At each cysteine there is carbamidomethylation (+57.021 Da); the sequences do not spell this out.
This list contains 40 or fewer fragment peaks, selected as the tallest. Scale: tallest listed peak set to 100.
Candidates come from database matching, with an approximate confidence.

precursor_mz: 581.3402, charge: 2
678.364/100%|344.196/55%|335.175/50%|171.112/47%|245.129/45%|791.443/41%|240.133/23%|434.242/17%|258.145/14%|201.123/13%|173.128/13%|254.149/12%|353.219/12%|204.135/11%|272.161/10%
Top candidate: VASLLPFVMGK (confidence 0.99)
Mods: none
Fragment matches: b2 at 171.112 | int(SL-CO) at 173.128 | int(SL) at 201.123 | y2 at 204.135 | b3-H2O at 240.133 | int(PF) at 245.129 | int(ASL-H2O) at 254.149 | b3 at 258.145 | int(ASL) at 272.161 | y3 at 335.175 | int(PFV) at 344.196 | b4-H2O at 353.219 | y4 at 434.242 | y6 at 678.364 | y7 at 791.443

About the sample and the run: Shipboard incubation experiments with natural coastal Antarctic phytoplankton communities tested whether zinc, iron and vitamin B12 limit growth. Seawater was amended with iron, zinc, B12, combinations, or the iron chelator desferrioxamine B, and the biomass was analysed by metaproteomics to detect zinc and iron stress proteins. Protein cleavage by trypsin. These spectra were measured on Orbitrap Fusion.